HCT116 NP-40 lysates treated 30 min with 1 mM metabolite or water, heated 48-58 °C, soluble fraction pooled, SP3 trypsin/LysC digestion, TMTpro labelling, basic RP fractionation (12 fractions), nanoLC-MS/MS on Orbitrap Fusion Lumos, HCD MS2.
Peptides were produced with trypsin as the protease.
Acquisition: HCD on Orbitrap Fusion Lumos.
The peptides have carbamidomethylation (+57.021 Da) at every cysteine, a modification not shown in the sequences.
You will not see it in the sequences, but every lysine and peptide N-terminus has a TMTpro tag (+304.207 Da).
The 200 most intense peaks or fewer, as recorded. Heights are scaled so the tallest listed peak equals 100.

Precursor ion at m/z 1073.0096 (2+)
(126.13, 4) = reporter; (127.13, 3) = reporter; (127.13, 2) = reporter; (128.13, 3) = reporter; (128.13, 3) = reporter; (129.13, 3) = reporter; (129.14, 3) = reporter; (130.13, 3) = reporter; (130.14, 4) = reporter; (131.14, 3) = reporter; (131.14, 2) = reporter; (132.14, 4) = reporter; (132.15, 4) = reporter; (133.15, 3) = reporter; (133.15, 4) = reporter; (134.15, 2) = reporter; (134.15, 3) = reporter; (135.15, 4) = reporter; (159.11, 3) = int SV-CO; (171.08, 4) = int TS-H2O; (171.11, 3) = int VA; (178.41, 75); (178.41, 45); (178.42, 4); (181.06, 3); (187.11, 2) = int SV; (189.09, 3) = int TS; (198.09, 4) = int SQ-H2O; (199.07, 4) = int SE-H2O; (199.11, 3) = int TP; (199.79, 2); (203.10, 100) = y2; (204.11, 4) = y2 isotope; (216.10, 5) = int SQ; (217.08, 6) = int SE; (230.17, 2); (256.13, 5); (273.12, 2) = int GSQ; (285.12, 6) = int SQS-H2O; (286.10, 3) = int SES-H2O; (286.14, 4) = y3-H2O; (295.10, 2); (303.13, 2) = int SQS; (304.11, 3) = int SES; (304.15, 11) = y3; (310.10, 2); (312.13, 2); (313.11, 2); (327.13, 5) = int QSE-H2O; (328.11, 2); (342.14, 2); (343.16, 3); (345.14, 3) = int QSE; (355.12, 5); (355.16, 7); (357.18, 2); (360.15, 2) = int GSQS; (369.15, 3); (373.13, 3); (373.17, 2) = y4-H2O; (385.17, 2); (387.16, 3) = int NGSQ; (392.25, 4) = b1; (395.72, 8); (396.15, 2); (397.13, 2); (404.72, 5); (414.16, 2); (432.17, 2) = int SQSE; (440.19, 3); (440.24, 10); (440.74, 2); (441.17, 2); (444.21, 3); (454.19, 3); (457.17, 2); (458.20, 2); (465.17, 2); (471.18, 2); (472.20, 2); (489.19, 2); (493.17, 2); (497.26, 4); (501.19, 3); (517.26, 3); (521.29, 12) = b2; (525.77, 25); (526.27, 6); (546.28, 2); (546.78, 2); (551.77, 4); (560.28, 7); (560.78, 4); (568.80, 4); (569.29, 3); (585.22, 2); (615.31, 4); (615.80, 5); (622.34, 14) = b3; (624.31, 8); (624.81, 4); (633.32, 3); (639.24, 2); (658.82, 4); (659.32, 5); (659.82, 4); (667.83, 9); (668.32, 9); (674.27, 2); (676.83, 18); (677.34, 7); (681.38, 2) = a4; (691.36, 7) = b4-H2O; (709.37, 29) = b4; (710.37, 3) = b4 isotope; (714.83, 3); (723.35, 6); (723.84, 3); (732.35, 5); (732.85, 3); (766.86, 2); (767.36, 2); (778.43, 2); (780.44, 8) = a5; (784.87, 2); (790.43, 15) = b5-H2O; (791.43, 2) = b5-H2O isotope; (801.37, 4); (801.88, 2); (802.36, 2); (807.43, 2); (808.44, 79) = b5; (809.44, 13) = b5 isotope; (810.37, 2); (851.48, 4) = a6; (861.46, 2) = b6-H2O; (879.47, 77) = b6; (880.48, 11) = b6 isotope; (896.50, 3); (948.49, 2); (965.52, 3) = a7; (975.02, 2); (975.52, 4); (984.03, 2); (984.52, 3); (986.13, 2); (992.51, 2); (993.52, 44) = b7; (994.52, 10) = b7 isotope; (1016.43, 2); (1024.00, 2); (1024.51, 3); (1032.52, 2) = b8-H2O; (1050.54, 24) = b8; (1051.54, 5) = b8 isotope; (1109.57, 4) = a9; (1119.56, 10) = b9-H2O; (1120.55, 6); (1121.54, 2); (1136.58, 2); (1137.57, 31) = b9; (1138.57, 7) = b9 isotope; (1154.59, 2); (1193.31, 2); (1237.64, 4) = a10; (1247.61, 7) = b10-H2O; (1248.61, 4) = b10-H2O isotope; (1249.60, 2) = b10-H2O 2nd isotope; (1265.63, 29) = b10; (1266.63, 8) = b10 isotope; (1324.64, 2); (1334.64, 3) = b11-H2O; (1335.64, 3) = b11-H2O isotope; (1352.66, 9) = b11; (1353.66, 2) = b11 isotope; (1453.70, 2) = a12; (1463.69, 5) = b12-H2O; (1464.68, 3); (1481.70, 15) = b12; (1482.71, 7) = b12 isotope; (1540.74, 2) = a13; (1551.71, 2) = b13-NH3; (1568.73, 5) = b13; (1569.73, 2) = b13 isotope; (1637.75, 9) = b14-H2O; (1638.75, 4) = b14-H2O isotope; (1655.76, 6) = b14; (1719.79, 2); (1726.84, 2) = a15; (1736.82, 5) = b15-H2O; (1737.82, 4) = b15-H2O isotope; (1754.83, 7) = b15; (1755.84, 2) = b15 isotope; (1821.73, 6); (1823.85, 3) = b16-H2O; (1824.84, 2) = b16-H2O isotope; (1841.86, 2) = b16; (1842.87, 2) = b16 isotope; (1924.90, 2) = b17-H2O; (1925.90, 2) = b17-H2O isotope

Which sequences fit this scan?
SETSVANGSQSESSVSTPS
ID confidence: firm, 99%
Other possibilities: -